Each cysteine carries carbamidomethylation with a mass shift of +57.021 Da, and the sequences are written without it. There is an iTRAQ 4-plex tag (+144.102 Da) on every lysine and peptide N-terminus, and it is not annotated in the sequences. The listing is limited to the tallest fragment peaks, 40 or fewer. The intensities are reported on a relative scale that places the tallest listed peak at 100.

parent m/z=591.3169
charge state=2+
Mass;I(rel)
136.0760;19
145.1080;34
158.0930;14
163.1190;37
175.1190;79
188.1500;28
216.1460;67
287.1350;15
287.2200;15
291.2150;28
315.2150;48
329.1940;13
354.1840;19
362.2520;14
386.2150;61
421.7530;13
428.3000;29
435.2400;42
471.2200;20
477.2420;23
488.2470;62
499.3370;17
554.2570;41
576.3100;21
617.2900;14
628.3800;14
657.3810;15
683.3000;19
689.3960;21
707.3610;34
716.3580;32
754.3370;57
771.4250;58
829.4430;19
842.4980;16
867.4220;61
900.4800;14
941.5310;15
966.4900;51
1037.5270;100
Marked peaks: 175.1190 [y1], 554.2570 [y4], 683.3000 [y5], 754.3370 [y6], 867.4220 [y7], 966.4900 [y8], 216.1460 [b1], 315.2150 [b2], 428.3000 [b3], 499.3370 [b4], 628.3800 [b5], 158.0930 [y1-17], 287.1350 [y2-17], 188.1500 [a1], 287.2200 [a2], 136.0760 [Y immonium], 145.1080 [cleaved tag]
ID: AVLAESYER (confidence 0.99)
Modifications: only the fixed ones
Theoretical neutral mass: 1180.6210 Da
Explained intensity: 47%
Cleavages seen: 6 of 8
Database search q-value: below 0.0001
Source protein: Cytoplasmic aconitate hydratase (Aco1, P28271)
Species: Mus musculus
Stretches of unproven order: S6-E8

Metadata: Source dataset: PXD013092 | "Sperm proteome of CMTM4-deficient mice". Sample from Mus musculus. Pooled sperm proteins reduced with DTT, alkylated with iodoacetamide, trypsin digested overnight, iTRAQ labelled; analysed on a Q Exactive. The protein sample was treated with trypsin for digestion. Instrument for these spectra: Q Exactive.